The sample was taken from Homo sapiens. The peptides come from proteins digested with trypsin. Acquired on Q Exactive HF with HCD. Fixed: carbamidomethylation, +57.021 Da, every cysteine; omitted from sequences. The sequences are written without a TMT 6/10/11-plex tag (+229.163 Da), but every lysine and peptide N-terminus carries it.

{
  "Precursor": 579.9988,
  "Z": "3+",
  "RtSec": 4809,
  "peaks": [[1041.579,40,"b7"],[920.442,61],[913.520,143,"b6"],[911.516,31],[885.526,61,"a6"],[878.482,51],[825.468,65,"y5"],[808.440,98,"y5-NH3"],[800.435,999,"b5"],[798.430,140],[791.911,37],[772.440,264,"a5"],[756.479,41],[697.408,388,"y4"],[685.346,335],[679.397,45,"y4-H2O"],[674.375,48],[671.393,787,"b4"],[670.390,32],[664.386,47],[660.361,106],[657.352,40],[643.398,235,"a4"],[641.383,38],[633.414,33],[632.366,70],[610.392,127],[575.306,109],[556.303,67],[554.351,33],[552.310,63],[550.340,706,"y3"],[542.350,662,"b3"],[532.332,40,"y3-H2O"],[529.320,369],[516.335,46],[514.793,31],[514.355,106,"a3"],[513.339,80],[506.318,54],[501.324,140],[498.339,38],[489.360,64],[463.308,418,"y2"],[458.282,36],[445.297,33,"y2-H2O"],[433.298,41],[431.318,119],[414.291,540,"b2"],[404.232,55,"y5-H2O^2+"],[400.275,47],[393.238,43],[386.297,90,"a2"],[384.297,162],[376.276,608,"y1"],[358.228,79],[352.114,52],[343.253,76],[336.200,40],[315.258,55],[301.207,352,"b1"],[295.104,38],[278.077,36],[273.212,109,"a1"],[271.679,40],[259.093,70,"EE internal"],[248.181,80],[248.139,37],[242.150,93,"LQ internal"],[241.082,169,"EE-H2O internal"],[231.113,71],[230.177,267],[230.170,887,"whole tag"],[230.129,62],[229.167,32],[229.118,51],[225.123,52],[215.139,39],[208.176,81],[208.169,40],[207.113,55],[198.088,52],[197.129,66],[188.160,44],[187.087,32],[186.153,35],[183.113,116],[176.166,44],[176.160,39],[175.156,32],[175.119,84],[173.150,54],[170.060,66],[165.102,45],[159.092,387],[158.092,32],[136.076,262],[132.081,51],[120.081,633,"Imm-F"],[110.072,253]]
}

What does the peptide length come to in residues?
11 residues long.

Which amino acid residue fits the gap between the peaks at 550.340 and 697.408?
The match is phenylalanine (F): gap 147.068, residue mass 147.068.

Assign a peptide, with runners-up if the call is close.
ALQEELQFSSK
Conf.: 99%
Not ruled out: none close

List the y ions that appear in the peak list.
y1, y2, y3, y4 and y5.

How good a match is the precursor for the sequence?
Theoretical m/z 579.9978; mass error +1.8 ppm.

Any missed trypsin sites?
The peptide contains none.

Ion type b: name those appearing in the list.
b1, b2, b3, b4, b5, b6 and b7.